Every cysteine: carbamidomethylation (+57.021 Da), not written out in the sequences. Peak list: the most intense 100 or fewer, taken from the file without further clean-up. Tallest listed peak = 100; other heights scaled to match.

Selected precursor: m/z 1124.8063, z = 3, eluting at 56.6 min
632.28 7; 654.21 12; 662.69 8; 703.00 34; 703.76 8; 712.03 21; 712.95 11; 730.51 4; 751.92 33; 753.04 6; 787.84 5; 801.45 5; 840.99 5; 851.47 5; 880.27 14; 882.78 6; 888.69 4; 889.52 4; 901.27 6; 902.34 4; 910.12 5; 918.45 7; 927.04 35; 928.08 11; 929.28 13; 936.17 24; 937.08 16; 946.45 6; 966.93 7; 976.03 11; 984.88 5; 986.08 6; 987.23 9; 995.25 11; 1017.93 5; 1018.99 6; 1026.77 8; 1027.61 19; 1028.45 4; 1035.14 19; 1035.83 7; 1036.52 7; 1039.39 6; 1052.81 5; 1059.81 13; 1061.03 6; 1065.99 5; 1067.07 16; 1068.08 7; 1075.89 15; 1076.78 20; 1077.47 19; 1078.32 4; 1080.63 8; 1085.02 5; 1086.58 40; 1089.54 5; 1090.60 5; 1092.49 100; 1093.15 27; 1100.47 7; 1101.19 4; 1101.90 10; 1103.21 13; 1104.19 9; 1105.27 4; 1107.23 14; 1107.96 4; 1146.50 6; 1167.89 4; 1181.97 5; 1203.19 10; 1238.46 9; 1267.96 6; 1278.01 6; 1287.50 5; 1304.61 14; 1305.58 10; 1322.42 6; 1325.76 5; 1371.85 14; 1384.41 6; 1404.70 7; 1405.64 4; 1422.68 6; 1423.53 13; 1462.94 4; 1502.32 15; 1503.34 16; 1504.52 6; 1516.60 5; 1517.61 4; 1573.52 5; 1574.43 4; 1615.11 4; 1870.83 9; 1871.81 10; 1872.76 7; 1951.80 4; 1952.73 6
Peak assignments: 801.45: y7, 1039.39: y9 +AS(ph), 751.92: y14^2+, 929.28: y18^2+, 1035.14: y20^2+ +PD, 1067.07: y32^3+, 632.28: b6, 1146.50: b12, 1304.61: b14 +GT, 1516.60: b16 +PD, 1870.83: b20, 936.17: b20^2+, 1203.19: b26^2+, 1404.70: y14-H3PO4, 703.00: y14-H3PO4^2+, 851.47: y17-H3PO4^2+, 1036.52: y21-H3PO4^2+, 1100.47: y23-H3PO4^2+, 927.04: b20-H2O^2+, 1462.94: b31-H3PO4^2+, 1092.49: prec-H3PO4^3+, 1305.58: b14 isotope, 1517.61: b16 isotope, 1871.81: b20 isotope
Shortlist:
  SSTEARPGTSTAGTPDGPEAPPGPDAS(ph)PDAS(ph)FGK (confidence 90%)
Calculated monoisotopic mass: 3371.3868 Da | Bond coverage: 9 of 33 | From protein: Membrane-associated phosphatidylinositol transfer protein 1 (Pitpnm1, O35954) | Protein positions: 274-307 | Neutral mass: 3371.397 Da

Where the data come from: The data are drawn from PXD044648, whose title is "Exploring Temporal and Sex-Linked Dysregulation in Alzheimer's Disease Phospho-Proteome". Material from Mus musculus was analysed. Conditions of this sample: material: hippocampus; time: 9 months of age; extract: TiO2-enriched phosphopeptides. Proteolysis was carried out with trypsin. MS2 spectra: CID, acquired on LTQ Orbitrap Elite. Low-resolution MS/MS; allow 0.5 m/z on fragment masses.